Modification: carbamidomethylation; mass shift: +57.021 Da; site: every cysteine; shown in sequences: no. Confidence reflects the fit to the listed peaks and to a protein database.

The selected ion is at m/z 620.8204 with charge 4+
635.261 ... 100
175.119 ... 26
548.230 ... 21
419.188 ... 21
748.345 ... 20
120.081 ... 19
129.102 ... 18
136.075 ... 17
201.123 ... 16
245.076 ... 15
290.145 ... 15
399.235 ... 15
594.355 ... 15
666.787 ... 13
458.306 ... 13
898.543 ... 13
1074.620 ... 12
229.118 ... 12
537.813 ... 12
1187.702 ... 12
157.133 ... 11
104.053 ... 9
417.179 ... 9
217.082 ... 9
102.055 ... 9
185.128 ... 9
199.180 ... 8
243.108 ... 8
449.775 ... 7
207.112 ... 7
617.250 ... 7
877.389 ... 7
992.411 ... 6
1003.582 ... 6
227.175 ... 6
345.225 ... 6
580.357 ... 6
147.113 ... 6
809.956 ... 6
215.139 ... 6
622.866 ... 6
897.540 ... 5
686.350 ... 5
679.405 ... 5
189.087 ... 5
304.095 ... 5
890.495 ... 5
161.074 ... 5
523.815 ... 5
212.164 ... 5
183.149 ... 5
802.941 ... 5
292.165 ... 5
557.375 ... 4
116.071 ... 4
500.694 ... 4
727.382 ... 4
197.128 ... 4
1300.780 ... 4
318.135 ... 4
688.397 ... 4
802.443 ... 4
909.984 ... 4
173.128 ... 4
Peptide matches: {"YKELKDIIAILGMDELSEEDR": 0.99}
PTMs: none | Calculated mass: 2479.2516 Da | Precursor error: +0.4 ppm | Matched intensity: 69% | Bond coverage: 15 of 20 | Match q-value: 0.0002 | Precursor neutral mass: 2479.252 Da
Fragment ions: 175.119 y1 +R, 290.145 y2 +D, 419.188 y3 +E, 548.230 y4 +E, 635.261 y5 +S, 318.135 y5^2, 748.345 y6 +L, 877.389 y7 +E, 992.411 y8 +D, 292.165 b2 +YK, 890.495 b7, 1003.582 b8 +I, 1074.620 b9 +A, 537.813 b9^2, 1187.702 b10 +I, 594.355 b10^2, 1300.780 b11 +L, 679.405 b12^2 +G, 802.443 b14^2 +MD, 617.250 y5-H2O, 157.133 int(IA-CO), 173.128 int(LS-CO), 185.128 int(IA), 189.087 int(SE-CO), 199.180 int(II-CO), 201.123 int(LS), 217.082 int(SE), 227.175 int(II), 229.118 int(DI), 245.076 int(DE), 304.095 int(GMD), 417.179 int(LGMD), 102.055 immonium E, 104.053 immonium M, 136.075 immonium Y, 802.941 b14^2+i

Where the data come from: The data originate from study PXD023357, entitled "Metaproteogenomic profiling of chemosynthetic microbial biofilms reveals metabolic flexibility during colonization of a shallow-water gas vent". The sample: organism: microbial mat metagenome (Epsilon- and Gammaproteobacteria); material: filamentous microbial biofilm; setting: shallow-water marine gas vent, about 3 m depth; extract: total protein, Laemmli buffer and urea, in-gel trypsin digest; method: label-free nanoLC-MS/MS, C18, Q Exactive HF, data-dependent acquisition. The digesting enzyme was trypsin.